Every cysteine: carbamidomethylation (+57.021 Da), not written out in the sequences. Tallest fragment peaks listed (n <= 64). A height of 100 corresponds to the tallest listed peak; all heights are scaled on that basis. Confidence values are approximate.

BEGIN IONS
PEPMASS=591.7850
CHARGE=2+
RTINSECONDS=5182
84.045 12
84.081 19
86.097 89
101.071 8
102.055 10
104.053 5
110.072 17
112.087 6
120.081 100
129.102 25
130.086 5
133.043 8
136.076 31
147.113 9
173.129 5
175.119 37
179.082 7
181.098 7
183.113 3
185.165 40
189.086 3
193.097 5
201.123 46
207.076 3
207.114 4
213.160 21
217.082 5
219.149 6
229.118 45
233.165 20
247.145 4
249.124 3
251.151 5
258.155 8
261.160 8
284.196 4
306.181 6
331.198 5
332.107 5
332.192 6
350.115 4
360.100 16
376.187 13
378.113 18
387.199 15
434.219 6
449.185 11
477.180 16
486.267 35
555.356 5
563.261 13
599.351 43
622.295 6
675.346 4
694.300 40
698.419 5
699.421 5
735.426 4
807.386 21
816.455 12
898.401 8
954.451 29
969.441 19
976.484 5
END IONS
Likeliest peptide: VEFIMEQMR
Probability correct: 99%
Next best: none in contention
Molecular formula: C51H83N13O15S2 | Precursor error: -1.6 ppm | Explained intensity: 50% | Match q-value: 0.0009 | Measured neutral mass: 1181.555 Da | Order taken from the database: V1-E2, Q7-M8
Interpreted peaks: 84.045 immonium E-H2O; 86.097 immonium L/I; 101.071 immonium Q; 102.055 immonium E; 104.053 immonium M; 112.087 immonium R-NH3; 120.081 immonium F; 175.119 y(1)+; 201.123 a(2)+; 229.118 b(2)+; 233.165 int FI-CO; 261.160 int FI; 376.187 b(3)+; 434.219 y(3)+; 563.261 y(4)+; 694.300 y(5)+; 807.386 y(6)+; 954.451 y(7)+

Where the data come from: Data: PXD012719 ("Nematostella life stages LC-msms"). The sample derives from Nematostella vectensis. The proteins had been digested by trypsin. Data were collected with HCD fragmentation on Q Exactive.